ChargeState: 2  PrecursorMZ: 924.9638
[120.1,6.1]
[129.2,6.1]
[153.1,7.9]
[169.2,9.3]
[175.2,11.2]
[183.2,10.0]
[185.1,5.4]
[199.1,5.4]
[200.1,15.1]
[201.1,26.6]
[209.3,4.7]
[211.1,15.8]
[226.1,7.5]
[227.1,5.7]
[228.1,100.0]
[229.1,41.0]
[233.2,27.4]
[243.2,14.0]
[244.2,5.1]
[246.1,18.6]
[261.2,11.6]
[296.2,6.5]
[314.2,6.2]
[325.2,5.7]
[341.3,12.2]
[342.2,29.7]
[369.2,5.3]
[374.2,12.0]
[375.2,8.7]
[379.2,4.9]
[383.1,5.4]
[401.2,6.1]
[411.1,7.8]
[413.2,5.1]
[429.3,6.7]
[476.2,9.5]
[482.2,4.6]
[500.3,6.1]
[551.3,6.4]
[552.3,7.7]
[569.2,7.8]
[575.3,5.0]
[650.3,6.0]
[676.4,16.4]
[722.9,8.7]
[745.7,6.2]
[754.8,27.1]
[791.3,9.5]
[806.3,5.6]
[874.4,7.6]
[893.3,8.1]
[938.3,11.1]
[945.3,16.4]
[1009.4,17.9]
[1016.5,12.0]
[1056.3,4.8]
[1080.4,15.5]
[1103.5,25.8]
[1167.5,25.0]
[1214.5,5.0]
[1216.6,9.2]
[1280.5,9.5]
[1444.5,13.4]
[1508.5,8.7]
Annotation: 175.2 = y1+ +R; 246.1 = y2+ +A; 476.2 = y4+ +TE; 575.3 = y5+ +V; 676.4 = y6+ +T; 791.3 = y7+ +D; 938.3 = y8+ +M[Oxidation]; 1009.4 = y9+ +A; 1080.4 = y10+ +A; 1167.5 = y11+ +S; 1280.5 = y12+ +L; 1508.5 = y14+ +PM; 754.8 = y14++; 228.1 = b2+ +LN; 341.3 = b3+ +I; 569.2 = b5+ +PM; 211.1 = b2-NH3+; 551.3 = b5-H2O+; 552.3 = b5-NH3+; 893.3 = b9-H2O+; 200.1 = a2+
Top hit: LNIPMLSAAM[Oxidation]DTVTEAR (0.99)
Modifications: oxidation on M10
Chemical formula: C77H133N21O27S2
Calculated monoisotopic mass: 1847.9121 Da
Precursor mass error: +0.5 ppm
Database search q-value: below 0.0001

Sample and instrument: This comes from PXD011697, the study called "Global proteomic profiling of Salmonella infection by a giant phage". This one is from Salmonella phage SPN3US. enzyme=trypsin. These spectra were measured on Orbitrap Fusion Lumos. The fragment scans are low resolution (about ±0.5 m/z).